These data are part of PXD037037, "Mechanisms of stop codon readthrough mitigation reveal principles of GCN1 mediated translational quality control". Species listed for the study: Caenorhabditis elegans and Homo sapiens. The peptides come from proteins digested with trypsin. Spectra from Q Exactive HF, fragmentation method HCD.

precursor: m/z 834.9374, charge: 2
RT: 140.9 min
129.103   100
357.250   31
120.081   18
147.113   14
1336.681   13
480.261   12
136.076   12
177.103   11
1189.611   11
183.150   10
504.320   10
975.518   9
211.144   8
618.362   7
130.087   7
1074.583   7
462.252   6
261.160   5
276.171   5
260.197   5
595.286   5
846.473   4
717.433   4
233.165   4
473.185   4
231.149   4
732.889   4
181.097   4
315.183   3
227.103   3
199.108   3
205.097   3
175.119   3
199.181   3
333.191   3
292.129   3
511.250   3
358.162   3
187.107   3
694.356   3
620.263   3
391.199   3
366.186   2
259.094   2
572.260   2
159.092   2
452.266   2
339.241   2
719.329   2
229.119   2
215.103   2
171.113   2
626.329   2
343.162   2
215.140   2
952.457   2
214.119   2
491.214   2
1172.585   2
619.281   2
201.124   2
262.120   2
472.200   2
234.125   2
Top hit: GFKFDVEEVNFPLK
Confidence: 0.99
PTMs: none
Bond coverage: 12 of 13
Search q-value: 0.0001
Residues whose order the peaks leave open: G1-F2
Peak annotations: 147.113 [y1], 260.197 [y2], 357.250 [y3], 504.320 [y4], 618.362 [y5], 717.433 [y6], 846.473 [y7], 975.518 [y8], 1074.583 [y9], 1189.611 [y10], 1336.681 [y11], 732.889 [y12²⁺], 205.097 [b2], 333.191 [b3], 480.261 [b4], 595.286 [b5], 694.356 [b6], 129.103 [y1-H2O], 130.087 [y1-NH3], 339.241 [y3-H2O], 1172.585 [y10-NH3], 315.183 [b3-H2O], 462.252 [b4-H2O], 177.103 [a2], 452.266 [a4], 183.150 [PL-CO internal], 187.107 [DV-CO internal], 201.124 [VE-CO internal], 211.144 [PL internal], 214.119 [VN internal], 215.103 [DV internal], 229.119 [VE internal], 234.125 [NF-CO internal], 259.094 [EE internal], 262.120 [NF internal], 276.171 [FK internal], 343.162 [EVN internal], 358.162 [VEE internal], 391.199 [KFD internal], 473.185 [DVEE internal], 491.214 [FDVE internal], 120.081 [imm. F]